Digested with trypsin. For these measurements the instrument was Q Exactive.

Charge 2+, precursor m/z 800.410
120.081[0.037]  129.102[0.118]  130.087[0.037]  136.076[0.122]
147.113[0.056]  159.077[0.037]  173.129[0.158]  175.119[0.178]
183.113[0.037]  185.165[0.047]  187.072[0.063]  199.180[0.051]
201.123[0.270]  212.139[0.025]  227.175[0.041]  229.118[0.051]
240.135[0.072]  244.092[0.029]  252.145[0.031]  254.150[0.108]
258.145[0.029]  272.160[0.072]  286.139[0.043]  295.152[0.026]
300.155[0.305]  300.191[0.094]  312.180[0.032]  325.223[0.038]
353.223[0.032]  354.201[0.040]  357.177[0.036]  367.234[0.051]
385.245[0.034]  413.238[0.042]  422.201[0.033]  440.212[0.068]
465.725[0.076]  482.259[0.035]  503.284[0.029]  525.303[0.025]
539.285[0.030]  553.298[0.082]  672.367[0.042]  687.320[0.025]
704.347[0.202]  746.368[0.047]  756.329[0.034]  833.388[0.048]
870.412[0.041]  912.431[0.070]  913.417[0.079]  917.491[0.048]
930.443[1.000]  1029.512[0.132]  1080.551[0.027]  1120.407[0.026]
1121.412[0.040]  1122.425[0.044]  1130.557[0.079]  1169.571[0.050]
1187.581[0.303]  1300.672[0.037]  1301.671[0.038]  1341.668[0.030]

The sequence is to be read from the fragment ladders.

Neutral mass 1598.805 Da (precursor m/z 800.410, 2+).

y fragments, read from the C-terminus, starting with one water and one proton (19.018):
y1 175.119: +156.101 = R
y2 312.180: +137.061 = H
y(n) 704.347: +392.167 = a gap that this step does not resolve
y(n) 833.388: +129.041 = E
y(n) 930.443: +97.055 = P
y(n) 1029.512: +99.069 = V
y(n) 1130.557: +101.045 = T
y(n) 1300.672: +170.115 = a mass that would fit A + V, or G + L/I
Gap between the last y ion and the whole peptide (MH+): 299.14 = a gap that this step does not resolve

The b ions, taken from the N-terminus, build up from a proton (1.007):
b(n) 187.072: +186.065 = a mass that would fit W, or A + D, or E + G
b(n) 300.155: +113.083 = L/I
b(n) 413.238: +113.083 = L/I

From b 413.238, y 1130.557 and the neutral mass: 57.02 = G

Reading, N- to C-terminus: <186.065>LLGTVPE<392.167>HR (unresolved stretches are given as masses). Each L may be isoleucine.

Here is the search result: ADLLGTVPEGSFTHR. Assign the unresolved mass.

- AD: calculated 186.064, observed 186.065
- GSFT: calculated 392.170, observed 392.167
Its calculated mass is 1598.805 Da, and the precursor gives 1598.805.

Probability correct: 99%
Fragment matches: Imm-F at 120.08, a2 at 159.08, y1 at 175.12, b2 at 187.07, LL-CO internal at 199.18, LL internal at 227.18, DL internal at 229.12, GTV-H2O internal at 240.14, GTV internal at 258.15, a3 at 272.16, y2-NH3 at 295.15, b3 at 300.16, y2 at 312.18, a4 at 385.25, b4 at 413.24, y8^2+ at 465.73, b6-H2O at 553.30, y6-NH3 at 687.32, y6 at 704.35, y7 at 833.39, y8-H2O at 912.43, y8-NH3 at 913.42, y8 at 930.44, y9 at 1029.51, y10 at 1130.56, y12 at 1300.67
Apparently also in the isolation window: SIVIGTGNLNEADAVK (2+, m/z 800.93): y1 at 147.11, b2 at 201.12, b3 at 300.19, y5 at 503.28, y7 at 746.37, y13 at 1301.67